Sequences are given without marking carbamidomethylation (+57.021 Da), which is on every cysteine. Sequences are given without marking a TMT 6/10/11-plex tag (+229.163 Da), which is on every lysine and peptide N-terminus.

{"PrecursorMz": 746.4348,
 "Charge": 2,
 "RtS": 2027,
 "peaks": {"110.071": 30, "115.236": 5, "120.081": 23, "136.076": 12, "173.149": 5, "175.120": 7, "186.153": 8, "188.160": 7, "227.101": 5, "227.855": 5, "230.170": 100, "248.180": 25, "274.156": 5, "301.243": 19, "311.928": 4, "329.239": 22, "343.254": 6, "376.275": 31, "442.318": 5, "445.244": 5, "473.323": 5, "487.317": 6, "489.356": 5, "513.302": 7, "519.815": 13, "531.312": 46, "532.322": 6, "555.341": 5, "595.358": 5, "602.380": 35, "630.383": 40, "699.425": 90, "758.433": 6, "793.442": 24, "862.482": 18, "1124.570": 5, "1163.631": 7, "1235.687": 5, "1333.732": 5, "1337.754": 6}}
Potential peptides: {"VW(+15.99)VYPPEK": "high"}
Modified residues: oxidation on W2 | Calculated monoisotopic mass: 1490.8539 Da | Source protein: Hemopexin (HPX, P02790) | Residues: 116-123 | Protein's organism: Homo sapiens | Neutral mass: 1490.855 Da
Labelled peaks: 230.170 intact tag; 699.425 y4; 531.312 b2; 630.383 b3; 602.380 y3; 376.275 y1; 793.442 b4; 329.239 b1; 301.243 a1; 862.482 y5; 136.076 Y immonium; 1163.631 y7; 513.302 b2-H2O; 227.101 PE internal

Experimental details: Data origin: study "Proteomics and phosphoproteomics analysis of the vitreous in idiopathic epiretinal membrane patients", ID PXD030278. Sample from Homo sapiens. Experimental condition: material: vitreous humor. The protease here was trypsin. Fragmentation was carried out by HCD, with Orbitrap Exploris 480 as the instrument.